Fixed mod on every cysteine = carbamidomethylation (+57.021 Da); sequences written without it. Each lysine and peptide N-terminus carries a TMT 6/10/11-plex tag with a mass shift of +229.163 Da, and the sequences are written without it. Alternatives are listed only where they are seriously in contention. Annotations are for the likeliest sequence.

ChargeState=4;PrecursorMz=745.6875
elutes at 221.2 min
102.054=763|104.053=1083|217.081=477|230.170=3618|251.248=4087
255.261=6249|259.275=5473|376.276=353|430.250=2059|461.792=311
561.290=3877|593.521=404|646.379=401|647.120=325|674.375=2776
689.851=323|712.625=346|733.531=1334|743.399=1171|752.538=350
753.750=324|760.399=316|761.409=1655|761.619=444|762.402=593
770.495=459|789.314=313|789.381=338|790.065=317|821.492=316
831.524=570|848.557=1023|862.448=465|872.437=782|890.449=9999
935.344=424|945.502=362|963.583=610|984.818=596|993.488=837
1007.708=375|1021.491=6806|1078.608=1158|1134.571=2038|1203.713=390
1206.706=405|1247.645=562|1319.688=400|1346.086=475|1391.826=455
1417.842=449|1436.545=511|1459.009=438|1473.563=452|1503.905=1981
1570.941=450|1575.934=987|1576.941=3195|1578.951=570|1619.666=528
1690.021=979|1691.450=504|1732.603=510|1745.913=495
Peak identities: 376.28 is y1 +K; 733.53 is y2 +K; 848.56 is y3 +D; 963.58 is y4 +D; 1078.61 is y5 +D; 831.52 is y8(2+) +LIK; 430.25 is b2 +AE; 561.29 is b3 +M; 674.38 is b4 +I; 761.41 is b5 +S; 890.45 is b6 +E; 1021.49 is b7 +M; 1134.57 is b8 +L; 1247.65 is b9 +L; 1417.84 is y6-18; 743.40 is b5-18; 872.44 is b6-18; 646.38 is a4; 862.45 is a6; 993.49 is a7; 217.08 is internal SE; 102.05 is Imm-E; 104.05 is Imm-M; 230.17 is intact tag
Peptide: AEMISEMLLALIKDDDKK
Match confidence: 0.99
Other candidates: n/a
PTMs: only the fixed ones
Formula: C121[13C]16H235N25[15N]4O38S2
Error: +0.1 ppm
Bond coverage: 14 of 17
Protein match: Sulfhydryl light chain (MGAL_10B035165, A0A8B6BHU6)
Protein positions: 122-139
Species: Mytilus galloprovincialis
Observed mass: 2978.721 Da
Stretches of unproven order: A1-E2, L11-K13

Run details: The biological material was derived from Mytilus galloprovincialis. Enzyme used for proteolysis: trypsin. Note that the instrument was LTQ Orbitrap Elite.